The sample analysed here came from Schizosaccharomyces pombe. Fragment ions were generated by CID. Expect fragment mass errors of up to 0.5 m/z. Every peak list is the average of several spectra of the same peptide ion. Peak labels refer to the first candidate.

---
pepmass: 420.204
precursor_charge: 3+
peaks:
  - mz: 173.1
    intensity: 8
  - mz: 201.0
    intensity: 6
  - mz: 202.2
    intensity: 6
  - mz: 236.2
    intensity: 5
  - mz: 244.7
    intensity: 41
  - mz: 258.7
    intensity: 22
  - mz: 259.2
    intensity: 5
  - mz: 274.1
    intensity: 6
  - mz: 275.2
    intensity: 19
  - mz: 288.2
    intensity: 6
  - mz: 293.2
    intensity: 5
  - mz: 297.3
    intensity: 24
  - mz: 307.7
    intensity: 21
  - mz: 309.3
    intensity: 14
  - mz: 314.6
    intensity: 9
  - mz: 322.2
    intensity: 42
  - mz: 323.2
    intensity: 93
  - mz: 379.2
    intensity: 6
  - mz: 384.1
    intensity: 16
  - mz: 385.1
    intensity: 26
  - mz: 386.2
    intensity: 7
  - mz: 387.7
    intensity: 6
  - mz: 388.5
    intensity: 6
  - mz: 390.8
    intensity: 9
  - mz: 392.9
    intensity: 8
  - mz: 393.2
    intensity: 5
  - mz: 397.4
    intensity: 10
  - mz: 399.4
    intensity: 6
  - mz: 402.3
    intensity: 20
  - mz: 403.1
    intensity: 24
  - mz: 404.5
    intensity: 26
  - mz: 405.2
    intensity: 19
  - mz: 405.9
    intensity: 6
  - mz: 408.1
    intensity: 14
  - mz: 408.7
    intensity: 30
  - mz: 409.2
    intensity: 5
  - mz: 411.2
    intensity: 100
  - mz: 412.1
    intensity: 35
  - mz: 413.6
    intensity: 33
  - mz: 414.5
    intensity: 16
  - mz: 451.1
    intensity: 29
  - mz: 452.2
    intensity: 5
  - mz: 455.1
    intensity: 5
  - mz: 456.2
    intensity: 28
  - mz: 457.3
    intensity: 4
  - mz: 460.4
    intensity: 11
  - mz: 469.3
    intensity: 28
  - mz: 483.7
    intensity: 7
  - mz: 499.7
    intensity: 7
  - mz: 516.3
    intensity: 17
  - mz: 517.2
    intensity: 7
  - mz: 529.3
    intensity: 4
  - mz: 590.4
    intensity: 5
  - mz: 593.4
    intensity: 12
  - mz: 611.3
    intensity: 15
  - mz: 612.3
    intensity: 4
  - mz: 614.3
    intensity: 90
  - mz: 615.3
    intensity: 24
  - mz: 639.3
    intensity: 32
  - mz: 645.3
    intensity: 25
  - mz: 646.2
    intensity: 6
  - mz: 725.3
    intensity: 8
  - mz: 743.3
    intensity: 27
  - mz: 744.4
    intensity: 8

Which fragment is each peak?
258.7 (b4^2), 275.2 (b2), 307.7 (y4^2), 322.2 (y2), 323.2 (b5^2), 385.1 (b3-H2O), 403.1 (b3), 451.1 (y3), 452.2 (y3 13C), 460.4 (b7-H2O^2), 469.3 (b7^2), 516.3 (b4), 517.2 (b4 13C), 614.3 (y4), 615.3 (y4 13C), 645.3 (b5), 646.2 (b5 13C), 725.3 (y5-H2O), 743.3 (y5), 744.4 (y5 13C)

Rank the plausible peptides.
#1 HHQLEYEFR - 0.99

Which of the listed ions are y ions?
y2, y3, y4 and y5.